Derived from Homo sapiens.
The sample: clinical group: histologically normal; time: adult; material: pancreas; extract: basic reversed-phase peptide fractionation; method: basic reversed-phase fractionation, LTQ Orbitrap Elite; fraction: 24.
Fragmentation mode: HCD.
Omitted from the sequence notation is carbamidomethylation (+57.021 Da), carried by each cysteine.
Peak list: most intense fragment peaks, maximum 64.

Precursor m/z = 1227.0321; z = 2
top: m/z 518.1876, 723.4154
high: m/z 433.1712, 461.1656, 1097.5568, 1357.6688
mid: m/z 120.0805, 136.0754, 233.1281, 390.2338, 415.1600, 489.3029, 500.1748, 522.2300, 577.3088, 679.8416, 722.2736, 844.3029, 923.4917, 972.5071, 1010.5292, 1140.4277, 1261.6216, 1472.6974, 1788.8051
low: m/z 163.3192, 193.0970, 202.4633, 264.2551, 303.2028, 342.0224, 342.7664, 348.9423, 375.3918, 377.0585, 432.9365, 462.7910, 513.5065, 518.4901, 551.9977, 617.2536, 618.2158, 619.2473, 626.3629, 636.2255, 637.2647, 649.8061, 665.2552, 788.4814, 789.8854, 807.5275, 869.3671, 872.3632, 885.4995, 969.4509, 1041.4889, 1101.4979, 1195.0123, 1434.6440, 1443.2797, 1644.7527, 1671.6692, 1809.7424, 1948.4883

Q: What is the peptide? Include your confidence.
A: {"(-17.03)-QEGYGFGSGDDPYSSAEPHVSGVK": "confident"}

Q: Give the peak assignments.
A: 120.0805 imm F, 136.0754 imm Y, 303.2028 y3, 390.2338 y4, 433.1712 a4, 461.1656 b4, 489.3029 y5, 500.1748 b5-H2O, 518.1876 b5, 577.3088 internal PHVSGV, 626.3629 y6, 637.2647 a6, 665.2552 b6, 722.2736 b7, 723.4154 y7, 923.4917 y9, 1010.5292 y10, 1097.5568 y11, 1357.6688 y13, 1472.6974 y14, 1644.7527 y16, 1788.8051 y18

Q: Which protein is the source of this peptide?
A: Transcription intermediary factor 1-beta (TRIM28, Q13263), residues 446 to 469.

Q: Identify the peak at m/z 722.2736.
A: What appears at m/z 722.2736 is b7, namely the first 7 residues (QEGYGFG), charge 1+.